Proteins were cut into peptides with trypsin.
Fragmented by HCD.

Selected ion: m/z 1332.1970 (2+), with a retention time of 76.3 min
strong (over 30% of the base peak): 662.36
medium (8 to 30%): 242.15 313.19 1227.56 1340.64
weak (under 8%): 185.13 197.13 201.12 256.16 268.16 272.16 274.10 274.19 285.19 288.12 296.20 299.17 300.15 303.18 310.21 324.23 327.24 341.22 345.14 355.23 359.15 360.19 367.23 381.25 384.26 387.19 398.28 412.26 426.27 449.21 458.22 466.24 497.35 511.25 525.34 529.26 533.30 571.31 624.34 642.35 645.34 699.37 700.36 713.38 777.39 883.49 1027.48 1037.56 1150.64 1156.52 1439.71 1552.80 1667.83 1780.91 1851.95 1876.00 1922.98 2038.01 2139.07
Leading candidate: GIALAVTDAALDLVLAESYDPVYGAR [99%]
PTMs: none; Molecular formula: C120H191N29O39; Calculated mass: 2662.3854 Da; Precursor mass error: -2.2 ppm; Explained intensity: 75%; Cleavages seen: 19 of 25; Measured neutral mass: 2662.379 Da; Order not fixed by the main ion series: G1-A3, S18-Y19, P21-V22, G24-R26
Ion assignments: 185.13 (int. IA) | 197.13 (int. PV) | 201.12 (int. VT) | 242.15 (b_3) | 256.16 (int. ALA) | 272.16 (int. AVT) | 288.12 (int. TDA) | 300.15 (int. ALD) | 303.18 (y_3) | 327.24 (a_4) | 355.23 (b_4) | 359.15 (int. TDAA) | 360.19 (int. PVY) | 387.19 (int. AVTD) | 398.28 (a_5) | 426.27 (b_5) | 449.21 (y_4-NH3) | 466.24 (y_4) | 525.34 (b_6) | 645.34 (y_6-NH3) | 662.36 (y_6) | 777.39 (y_7) | 883.49 (b_10) | 1027.48 (y_9) | 1156.52 (y_10) | 1227.56 (y_11) | 1340.64 (y_12) | 1439.71 (y_13) | 1552.80 (y_14) | 1667.83 (y_15) | 1780.91 (y_16) | 1851.95 (y_17) | 1922.98 (y_18) | 2038.01 (y_19) | 2139.07 (y_20)